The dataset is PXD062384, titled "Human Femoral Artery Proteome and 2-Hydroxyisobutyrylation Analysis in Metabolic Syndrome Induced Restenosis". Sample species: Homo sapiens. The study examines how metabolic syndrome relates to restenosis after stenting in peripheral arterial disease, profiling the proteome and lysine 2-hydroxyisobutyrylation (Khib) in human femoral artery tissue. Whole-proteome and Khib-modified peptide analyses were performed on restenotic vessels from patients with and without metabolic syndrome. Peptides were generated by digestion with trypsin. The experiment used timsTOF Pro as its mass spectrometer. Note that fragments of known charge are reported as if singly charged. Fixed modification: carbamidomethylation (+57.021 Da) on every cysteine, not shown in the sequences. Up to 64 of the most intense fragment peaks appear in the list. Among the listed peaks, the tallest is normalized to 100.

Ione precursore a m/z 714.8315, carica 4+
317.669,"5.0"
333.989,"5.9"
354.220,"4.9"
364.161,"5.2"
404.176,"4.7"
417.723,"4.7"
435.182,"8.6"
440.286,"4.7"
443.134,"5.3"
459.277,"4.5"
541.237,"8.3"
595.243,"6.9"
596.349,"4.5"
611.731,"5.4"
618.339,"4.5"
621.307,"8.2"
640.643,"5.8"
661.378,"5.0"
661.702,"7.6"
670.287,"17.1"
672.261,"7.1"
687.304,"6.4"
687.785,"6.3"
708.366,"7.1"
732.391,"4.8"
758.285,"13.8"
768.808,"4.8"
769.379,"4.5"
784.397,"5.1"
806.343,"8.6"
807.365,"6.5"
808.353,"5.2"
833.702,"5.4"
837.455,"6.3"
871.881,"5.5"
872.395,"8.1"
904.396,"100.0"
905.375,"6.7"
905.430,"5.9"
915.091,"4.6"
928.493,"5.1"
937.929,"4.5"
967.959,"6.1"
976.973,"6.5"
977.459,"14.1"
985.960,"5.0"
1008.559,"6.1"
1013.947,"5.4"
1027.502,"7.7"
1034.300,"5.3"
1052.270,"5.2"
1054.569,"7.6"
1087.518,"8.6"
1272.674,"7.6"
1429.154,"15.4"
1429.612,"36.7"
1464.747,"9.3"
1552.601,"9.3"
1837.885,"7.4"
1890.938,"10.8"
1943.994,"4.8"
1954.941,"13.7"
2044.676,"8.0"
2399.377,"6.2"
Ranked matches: {"(+26)-LAKTYETTLEKCCAAADPHECYAK": 0.35}
Neutral mass: 2855.297 Da
Peak labels: {"y9 3+": 364.161, "y6 2+": 404.176, "b4": 440.286, "y4": 541.237, "y5": 670.287, "y12-H2O 2+": 687.785, "b6": 732.391, "y20 3+": 806.343, "y7": 904.396, "y15 2+": 905.375, "b17-H2O 2+": 967.959, "b17 2+": 976.973, "b12": 1464.747, "y13": 1552.601, "b16": 1837.885}